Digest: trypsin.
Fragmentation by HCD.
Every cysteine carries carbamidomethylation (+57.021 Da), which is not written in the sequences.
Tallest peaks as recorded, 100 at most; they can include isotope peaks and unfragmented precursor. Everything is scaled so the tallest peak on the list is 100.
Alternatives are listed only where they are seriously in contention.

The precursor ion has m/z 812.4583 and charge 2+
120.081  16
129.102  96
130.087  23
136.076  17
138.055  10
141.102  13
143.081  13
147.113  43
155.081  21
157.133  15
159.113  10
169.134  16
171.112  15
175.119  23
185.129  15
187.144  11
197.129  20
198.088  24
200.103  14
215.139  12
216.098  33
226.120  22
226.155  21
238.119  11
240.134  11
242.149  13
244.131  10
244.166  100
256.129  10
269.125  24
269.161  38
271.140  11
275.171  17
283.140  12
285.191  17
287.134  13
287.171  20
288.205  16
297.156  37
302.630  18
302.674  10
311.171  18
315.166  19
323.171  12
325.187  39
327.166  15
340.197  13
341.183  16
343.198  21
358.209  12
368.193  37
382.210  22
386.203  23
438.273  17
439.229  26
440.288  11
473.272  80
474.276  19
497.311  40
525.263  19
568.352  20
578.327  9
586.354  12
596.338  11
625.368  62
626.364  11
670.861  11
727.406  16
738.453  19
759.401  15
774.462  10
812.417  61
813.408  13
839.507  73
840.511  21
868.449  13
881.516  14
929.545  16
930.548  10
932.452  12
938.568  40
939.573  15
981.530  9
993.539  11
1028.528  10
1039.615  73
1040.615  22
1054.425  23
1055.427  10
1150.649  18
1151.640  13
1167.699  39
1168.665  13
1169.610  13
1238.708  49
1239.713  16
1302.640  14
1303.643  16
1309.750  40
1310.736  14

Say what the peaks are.
147.11 → y_1
244.17 → y_2
440.29 → y_4
497.31 → y_5
568.35 → y_6
625.37 → y_7
738.45 → y_8
839.51 → y_9
938.57 → y_10
1039.62 → y_11
1238.71 → y_13
1309.75 → y_14
216.10 → b_3
315.17 → b_4
386.20 → b_5
129.10 → y_1-H2O
130.09 → y_1-NH3
226.16 → y_2-H2O
1150.65 → y_12-NH3
198.09 → b_3-H2O
297.16 → b_4-H2O
368.19 → b_5-H2O
439.23 → b_6-H2O
868.45 → b_10-H2O
981.53 → b_11-H2O
287.17 → a_4
358.21 → a_5
226.12 → int(AGP)
242.15 → int(VAA)
244.13 → int(GSV)
271.14 → int(AAQ)
283.14 → int(GAGP)
325.19 → int(AGPV)
343.20 → int(TLGA)
840.51 → y_9 isotope
939.57 → y_10 isotope
1040.62 → y_11 isotope
1239.71 → y_13 isotope

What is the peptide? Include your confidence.
AGSVAAQTVTLGAGPVPK
Assignment confidence: 99%